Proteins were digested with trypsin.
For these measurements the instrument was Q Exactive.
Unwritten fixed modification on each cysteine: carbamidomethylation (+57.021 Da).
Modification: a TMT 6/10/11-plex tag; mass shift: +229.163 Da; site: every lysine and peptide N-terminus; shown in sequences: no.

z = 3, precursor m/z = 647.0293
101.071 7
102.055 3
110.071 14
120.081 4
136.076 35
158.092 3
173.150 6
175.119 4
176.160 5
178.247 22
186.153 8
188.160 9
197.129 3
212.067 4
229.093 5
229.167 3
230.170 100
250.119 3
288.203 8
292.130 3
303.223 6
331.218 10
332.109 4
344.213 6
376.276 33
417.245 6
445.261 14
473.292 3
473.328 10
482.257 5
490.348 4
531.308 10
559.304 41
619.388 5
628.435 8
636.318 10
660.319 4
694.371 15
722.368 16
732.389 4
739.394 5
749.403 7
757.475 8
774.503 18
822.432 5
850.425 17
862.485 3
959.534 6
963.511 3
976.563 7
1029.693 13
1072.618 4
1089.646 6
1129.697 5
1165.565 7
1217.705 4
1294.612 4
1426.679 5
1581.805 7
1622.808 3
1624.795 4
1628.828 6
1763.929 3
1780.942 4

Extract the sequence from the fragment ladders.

The precursor at m/z 647.0293 with charge 3+ has a neutral mass of 1938.066 Da.

y series, reading in from the C-terminus, initial value water plus a proton (19.018):
y1 376.276: +357.258 = K(+229.16)
y ion 774.503: +398.227 = an unassigned stretch
y ion 976.563: +202.060 = a gap that fits A + M, or D + S (order open)
y ion 1089.646: +113.083 = L/I
y ion 1217.705: +128.059 = Q
From the final y ion to the full peptide (MH+): 721.37 = an unassigned stretch

With a proton (1.007) as the starting point, the b ladder from the N-terminus reads:
b1 331.218: +330.211 = T with the terminal +229.16
b2 445.261: +114.043 = N
b3 559.304: +114.043 = N
b4 722.368: +163.064 = Y
b5 850.425: +128.057 = Q
b6 963.511: +113.086 = L/I
b8 1165.565: +202.054 = a gap that fits D + S (order open)
b9 1294.612: +129.047 = E
Subtract the last b ion from the whole peptide (MH+, less water): 626.45 = an unassigned stretch

Given the precursor mass, the b ion at 1294.612 and the y ion at 376.276 break bonds that are 269.19 apart: a gap that fits L/I + R (order open)

Reading, N- to C-terminus: TNNYQL(202.054 Da)E(269.19 Da)K (unresolved stretches are given as masses). I and L are not distinguished.

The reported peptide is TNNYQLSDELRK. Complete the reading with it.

The gap of 202.054 is SD, calculated 202.059.
The gap of 269.19 is LR, calculated 269.185.
Peptide mass: 1938.058 Da (calculated).

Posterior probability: 99%
Fragment matches: 376.28: y1; 774.50: y4; 976.56: y6; 1089.65: y7; 1217.71: y8; 331.22: b1; 445.26: b2; 559.30: b3; 722.37: b4; 850.43: b5; 963.51: b6; 1165.57: b8; 1294.61: b9; 628.44: y3-NH3; 757.48: y4-NH3; 959.53: y6-NH3; 1072.62: y7-NH3; 739.39: y10-NH3++; 303.22: a1; 531.31: a3; 694.37: a4; 822.43: a5; 229.09: int NN; 292.13: int YQ; 332.11: int SDE; 101.07: immonium Q; 102.06: immonium E; 136.08: immonium Y; 230.17: cleaved tag